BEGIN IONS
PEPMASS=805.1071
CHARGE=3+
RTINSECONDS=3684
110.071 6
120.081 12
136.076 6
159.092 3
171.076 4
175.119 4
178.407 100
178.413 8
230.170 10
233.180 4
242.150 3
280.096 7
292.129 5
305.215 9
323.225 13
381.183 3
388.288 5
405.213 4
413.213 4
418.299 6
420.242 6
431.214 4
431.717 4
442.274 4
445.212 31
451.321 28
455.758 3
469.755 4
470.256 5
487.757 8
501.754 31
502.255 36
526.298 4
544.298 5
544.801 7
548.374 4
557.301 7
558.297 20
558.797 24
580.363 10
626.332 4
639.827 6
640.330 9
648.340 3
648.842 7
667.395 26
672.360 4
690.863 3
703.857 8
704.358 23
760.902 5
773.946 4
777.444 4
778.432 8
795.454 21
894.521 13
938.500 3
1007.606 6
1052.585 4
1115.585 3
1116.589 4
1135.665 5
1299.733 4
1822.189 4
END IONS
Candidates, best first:
#1 [+304.2071]-DHM[+15.9949]GQLLYQLVQSEK[+304.2071] (prob. 0.99)
Modified residues: a TMTpro tag on the N-terminus, oxidation on M3 and a TMTpro tag on K15
Molecular formula: C94[13C]14H175N23[15N]4O32S
Mass error: +1.1 ppm
Explained intensity: 52%
Species: Homo sapiens
Precursor neutral mass: 2412.299 Da
Stretches of unproven order: M3-G4
Ion assignments:
451.321 → y(1)
580.363 → y(2)
667.395 → y(3)
795.454 → y(4)
894.521 → y(5)
1007.606 → y(6)
1135.665 → y(7)
420.242 → b(1)
557.301 → b(2)
381.183 → b(4)++
445.212 → b(5)++
501.754 → b(6)++
1115.585 → b(7)
558.297 → b(7)++
639.827 → b(8)++
703.857 → b(9)++
777.444 → y(4)-H2O
778.432 → y(4)-NH3
938.500 → b(6)-CH4SO
405.213 → int(LYQ)
110.071 → H immonium
136.076 → Y immonium
305.215 → cleaved tag
502.255 → b(6)++ isotope
558.797 → b(7)++ isotope
640.330 → b(8)++ isotope
1116.589 → b(7) isotope

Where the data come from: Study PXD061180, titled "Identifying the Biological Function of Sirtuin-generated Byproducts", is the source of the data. The sample was taken from Homo sapiens. Recorded for this sample: strain: HCT116; material: cell lysate; extract: soluble fraction after 48-58 °C heat gradient; multiplexed treatments: water control, O-acetyl-ADP-ribose, ADP-ribose, nicotinamide, NAD, AMP (1 mM each). The digestion used trypsin. The mass spectrometer used was Orbitrap Fusion Lumos, with HCD as the fragmentation method.